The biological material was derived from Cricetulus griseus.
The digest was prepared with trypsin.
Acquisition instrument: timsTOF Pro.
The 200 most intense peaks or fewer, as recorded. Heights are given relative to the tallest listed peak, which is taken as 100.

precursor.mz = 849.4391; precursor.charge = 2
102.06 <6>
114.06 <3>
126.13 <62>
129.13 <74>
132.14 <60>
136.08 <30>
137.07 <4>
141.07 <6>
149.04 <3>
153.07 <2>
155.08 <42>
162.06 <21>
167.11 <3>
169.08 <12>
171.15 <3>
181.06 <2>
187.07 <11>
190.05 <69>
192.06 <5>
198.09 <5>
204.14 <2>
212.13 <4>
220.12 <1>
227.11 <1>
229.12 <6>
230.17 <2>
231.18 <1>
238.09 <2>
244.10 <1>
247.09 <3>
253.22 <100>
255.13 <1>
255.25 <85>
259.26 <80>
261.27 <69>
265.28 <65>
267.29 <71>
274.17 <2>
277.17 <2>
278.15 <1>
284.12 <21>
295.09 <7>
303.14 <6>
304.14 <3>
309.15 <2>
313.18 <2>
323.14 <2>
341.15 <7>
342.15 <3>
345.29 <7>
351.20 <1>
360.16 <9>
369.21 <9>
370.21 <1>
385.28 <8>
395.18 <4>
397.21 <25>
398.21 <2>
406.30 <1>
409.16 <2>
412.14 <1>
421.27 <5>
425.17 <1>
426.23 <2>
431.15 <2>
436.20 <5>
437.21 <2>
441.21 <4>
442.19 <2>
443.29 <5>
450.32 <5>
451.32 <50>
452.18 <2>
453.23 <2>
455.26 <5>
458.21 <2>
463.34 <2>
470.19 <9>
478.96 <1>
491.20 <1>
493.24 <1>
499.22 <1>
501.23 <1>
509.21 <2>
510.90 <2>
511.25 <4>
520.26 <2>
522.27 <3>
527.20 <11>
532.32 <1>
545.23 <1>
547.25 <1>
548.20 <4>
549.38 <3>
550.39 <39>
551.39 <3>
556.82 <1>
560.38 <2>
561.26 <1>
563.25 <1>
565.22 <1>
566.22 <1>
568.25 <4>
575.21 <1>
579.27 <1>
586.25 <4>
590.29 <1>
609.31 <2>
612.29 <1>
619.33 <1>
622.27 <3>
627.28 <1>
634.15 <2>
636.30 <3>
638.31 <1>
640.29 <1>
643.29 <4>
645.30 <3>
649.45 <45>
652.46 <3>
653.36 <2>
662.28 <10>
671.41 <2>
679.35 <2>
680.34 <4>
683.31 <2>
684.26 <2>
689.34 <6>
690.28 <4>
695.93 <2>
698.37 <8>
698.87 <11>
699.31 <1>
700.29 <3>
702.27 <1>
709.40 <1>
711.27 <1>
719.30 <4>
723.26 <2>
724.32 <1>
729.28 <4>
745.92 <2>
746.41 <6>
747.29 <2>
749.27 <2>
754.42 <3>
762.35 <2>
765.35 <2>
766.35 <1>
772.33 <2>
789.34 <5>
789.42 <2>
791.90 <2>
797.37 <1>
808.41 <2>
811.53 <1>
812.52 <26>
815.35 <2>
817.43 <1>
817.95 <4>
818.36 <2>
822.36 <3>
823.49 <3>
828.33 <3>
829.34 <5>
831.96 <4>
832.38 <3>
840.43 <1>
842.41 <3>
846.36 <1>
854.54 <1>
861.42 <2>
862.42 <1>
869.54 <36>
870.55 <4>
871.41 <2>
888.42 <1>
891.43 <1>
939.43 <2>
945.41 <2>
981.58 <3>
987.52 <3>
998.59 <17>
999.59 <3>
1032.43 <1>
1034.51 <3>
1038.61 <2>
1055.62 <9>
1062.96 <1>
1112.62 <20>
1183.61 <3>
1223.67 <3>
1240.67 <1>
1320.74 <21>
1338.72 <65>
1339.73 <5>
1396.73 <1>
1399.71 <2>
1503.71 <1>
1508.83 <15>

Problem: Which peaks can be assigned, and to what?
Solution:
mz,ion
451.32,y1 +K[TMTpro]
550.39,y2 +V
649.45,y3 +V
812.52,y4 +Y
869.54,y5 +G
998.59,y6 +E
1055.62,y7 +G
1112.62,y8 +G
556.82,y8^2+
1338.72,y10 +PE
698.37,y11^2+ +G
1508.83,y12 +L
190.05,b1 +[Acetyl]-M[Oxidation]
303.14,b2 +L
360.16,b3 +G
586.25,b5 +PE
700.29,b7 +GG
829.34,b8 +E
1223.67,y9-H2O
745.92,y12-H2O^2+
746.41,y12-NH3^2+
342.15,b3-H2O
822.36,b9-CH4SO
162.06,a1
817.43,precursor-CH4SO^2+
840.43,precursor-H2O^2+
284.12,int GPE
397.21,int LGPE
527.20,int PEGGEG
102.06,Imm-E
136.08,Imm-Y
126.13,tag reporter
129.13,tag reporter
132.14,tag reporter
304.14,b2 13C
398.21,int LGPE 13C
551.39,y2 13C
698.87,y11^2+ 13C
870.55,y5 13C
999.59,y6 13C
1339.73,y10 13C

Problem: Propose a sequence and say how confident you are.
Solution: [Acetyl]-M[Oxidation]LGPEGGEGYVVK[TMTpro] - almost certain, 99%

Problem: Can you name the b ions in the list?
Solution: b1, b2, b3, b5, b7 and b8.

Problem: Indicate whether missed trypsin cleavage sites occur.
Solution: No site was missed.

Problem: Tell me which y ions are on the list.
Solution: y1, y2, y3, y4, y5, y6, y7, y8, y10, y11 and y12.

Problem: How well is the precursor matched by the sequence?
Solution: The calculated value is m/z 849.4406, and the resulting error is -1.8 ppm.